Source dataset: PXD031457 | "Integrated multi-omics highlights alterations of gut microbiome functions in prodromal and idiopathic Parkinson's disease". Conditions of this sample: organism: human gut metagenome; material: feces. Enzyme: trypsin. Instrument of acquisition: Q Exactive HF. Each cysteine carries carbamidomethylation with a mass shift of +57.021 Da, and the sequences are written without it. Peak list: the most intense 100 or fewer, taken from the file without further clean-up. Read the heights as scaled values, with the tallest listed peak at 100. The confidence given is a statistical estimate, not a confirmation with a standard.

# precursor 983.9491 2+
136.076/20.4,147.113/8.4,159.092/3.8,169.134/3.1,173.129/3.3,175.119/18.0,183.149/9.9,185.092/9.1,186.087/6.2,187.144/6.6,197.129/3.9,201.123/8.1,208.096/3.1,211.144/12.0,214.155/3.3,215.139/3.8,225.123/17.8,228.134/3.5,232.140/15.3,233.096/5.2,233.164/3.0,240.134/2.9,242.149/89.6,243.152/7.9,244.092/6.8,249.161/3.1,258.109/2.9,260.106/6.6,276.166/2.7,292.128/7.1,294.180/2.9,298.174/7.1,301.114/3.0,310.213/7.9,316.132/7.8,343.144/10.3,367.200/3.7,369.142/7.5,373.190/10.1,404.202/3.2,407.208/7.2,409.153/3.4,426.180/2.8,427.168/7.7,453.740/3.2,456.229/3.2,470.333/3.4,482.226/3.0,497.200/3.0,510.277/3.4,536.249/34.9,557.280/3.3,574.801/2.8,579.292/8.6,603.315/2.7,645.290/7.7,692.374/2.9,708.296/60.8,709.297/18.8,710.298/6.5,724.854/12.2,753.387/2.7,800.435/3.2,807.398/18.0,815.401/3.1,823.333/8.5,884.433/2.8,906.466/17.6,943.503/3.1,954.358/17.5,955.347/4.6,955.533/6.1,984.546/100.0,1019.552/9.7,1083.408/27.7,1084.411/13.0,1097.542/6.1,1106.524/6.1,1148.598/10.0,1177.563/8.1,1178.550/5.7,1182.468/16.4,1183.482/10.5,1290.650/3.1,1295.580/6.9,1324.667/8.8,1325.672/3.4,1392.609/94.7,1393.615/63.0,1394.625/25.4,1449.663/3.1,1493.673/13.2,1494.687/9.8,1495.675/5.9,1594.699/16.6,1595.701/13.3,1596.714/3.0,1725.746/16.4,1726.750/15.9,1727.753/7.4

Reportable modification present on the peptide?
No reportable modification.

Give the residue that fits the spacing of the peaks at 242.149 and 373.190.
The peaks are 131.041 apart, matching methionine (M) with residue mass 131.040.

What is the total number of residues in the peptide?
Its length is 17 residues.

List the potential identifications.
- IQMTTPLVEMDGDEMTR [confident]

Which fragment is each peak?
mz,ion
175.119,y1
183.149,internal PL-CO
211.144,internal PL
214.155,a2
225.123,b2-NH3
233.096,internal MT
242.149,b2
243.152,b2 iso1
260.106,internal QM
276.166,y2
310.213,internal PLV
373.190,b3
407.208,y3
456.229,b4-H2O
536.249,y4
557.280,b5-H2O
708.296,y6
709.297,y6 iso1
710.298,y6 iso2
823.333,y7
954.358,y8
1083.408,y9
1084.411,y9 iso1
1182.468,y10
1392.609,y12
1393.615,y12 iso1
1394.625,y12 iso2
1493.673,y13
1494.687,y13 iso1
1594.699,y14
1595.701,y14 iso1
1596.714,y14 iso2
1725.746,y15
1726.750,y15 iso1
1727.753,y15 iso2

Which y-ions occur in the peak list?
y1, y2, y3, y4, y6, y7, y8, y9, y10, y12, y13, y14 and y15.

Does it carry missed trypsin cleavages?
No missed sites.